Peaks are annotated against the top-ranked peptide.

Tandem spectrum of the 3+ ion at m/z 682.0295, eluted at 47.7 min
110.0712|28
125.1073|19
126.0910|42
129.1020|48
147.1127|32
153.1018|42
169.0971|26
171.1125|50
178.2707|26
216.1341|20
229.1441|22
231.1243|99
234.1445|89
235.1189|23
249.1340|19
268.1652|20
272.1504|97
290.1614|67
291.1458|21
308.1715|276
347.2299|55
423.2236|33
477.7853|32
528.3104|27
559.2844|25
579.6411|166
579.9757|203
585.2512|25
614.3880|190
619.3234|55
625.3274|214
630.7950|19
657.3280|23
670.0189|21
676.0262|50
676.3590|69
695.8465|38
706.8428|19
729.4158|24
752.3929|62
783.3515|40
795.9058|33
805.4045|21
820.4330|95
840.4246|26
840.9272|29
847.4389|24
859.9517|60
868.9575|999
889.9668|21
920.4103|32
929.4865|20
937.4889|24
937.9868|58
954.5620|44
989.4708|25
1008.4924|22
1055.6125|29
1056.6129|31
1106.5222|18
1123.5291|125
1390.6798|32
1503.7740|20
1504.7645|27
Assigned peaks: 147.1127 [y1 +K], 234.1445 [y2 +S], 347.2299 [y3 +I], 614.3880 [y6 +PAV], 729.4158 [y7 +D], 954.5620 [y9 +PK], 477.7853 [y9++], 1055.6125 [y10 +T], 528.3104 [y10++], 820.4330 [y16++], 868.9575 [y17++ +P], 579.6411 [y17+++], 937.4889 [y18++ +H], 625.3274 [y18+++], 171.1125 [b1 +(+42.01)-K], 308.1715 [b2 +H], 989.4708 [b9], 129.1020 [y1-H2O], 216.1341 [y2-H2O], 859.9517 [y17-H2O++], 290.1614 [b2-H2O], 291.1458 [b2-NH3], 706.8428 [b13-H2O++], 840.4246 [b16-H2O++], 676.0262 [precursor-H2O+++], 676.3590 [precursor-NH3+++], 169.0971 [int. PA], 235.1189 [int. HP], 268.1652 [int. PAV], 423.2236 [int. PPVE], 585.2512 [int. PVESGD], 110.0712 [imm H], 579.9757 [y17+++ isotope], 840.9272 [b16-H2O++ isotope], 1056.6129 [y10 isotope]
Proposed peptide: (+42.01)-KHPPVESGDTPKDPAVISK
Est. probability: 50%
Close rivals: K(+42.01)HPPVESGDTPKDPAVISK (40%)
Positional isomers that this scan does not fully resolve.
Organism: Homo sapiens
Neutral mass: 2043.067 Da

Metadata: Biological source: Homo sapiens. Experimental condition: material: recombinant DNMT3A1 (1-427) in complex with H3Kc36me2 nucleosomes; treatment: EDC/sulfo-NHS cross-linking; extract: gel bands above DNMT3A1 1-427, tryptic digest. Protease used: trypsin. Instrument | Orbitrap Fusion Lumos.